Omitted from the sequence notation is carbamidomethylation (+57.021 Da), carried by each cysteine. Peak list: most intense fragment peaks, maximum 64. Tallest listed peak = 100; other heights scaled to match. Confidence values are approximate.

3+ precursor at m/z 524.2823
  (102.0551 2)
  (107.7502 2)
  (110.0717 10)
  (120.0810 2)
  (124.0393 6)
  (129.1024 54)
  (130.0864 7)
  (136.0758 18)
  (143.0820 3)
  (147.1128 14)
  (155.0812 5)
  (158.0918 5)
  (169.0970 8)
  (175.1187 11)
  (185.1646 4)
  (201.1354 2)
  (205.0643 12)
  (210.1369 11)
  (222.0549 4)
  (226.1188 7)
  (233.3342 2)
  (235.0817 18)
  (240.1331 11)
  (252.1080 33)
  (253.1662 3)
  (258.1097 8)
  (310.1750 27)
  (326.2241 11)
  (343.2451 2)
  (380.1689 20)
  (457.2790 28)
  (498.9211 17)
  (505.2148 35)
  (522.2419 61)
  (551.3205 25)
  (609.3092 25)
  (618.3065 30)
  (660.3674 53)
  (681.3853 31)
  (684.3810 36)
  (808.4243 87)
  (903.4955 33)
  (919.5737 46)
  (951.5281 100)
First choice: NHQAALKQEVAAYK [firm]
Modified residues: none
Theoretical neutral mass: 1569.8263 Da
Precursor mass error: -0.8 ppm
Explained intensity: 54%
Cleavages seen: 7 of 13
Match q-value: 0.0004
From protein: MI domain-containing protein (CHLRE_09g415800v5, A0A2K3DG12)
Neutral mass: 1569.825 Da
Order taken from the database: N1-H2, L6-K7, Q8-E9, V10-A12
Ions assigned: 147.1128 y1, 310.1750 y2, 551.3205 y5, 808.4243 y7, 660.3674 y12++, 252.1080 b2, 380.1689 b3, 522.2419 b5, 129.1024 y1-H2O, 130.0864 y1-NH3, 235.0817 b2-NH3, 505.2148 b5-NH3, 618.3065 b6-NH3, 143.0820 AA internal, 258.1097 QE internal, 102.0551 E immonium, 110.0717 H immonium, 136.0758 Y immonium

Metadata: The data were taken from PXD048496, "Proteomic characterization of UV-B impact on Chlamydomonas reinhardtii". The sample under study is from Chlamydomonas reinhardtii. The sample: material: cells, membrane-enriched pellet; treatment: UV-B; time: 16 h; medium: High Salt Medium. Enzymatic digestion was performed using trypsin. Spectrometer: Q Exactive HF.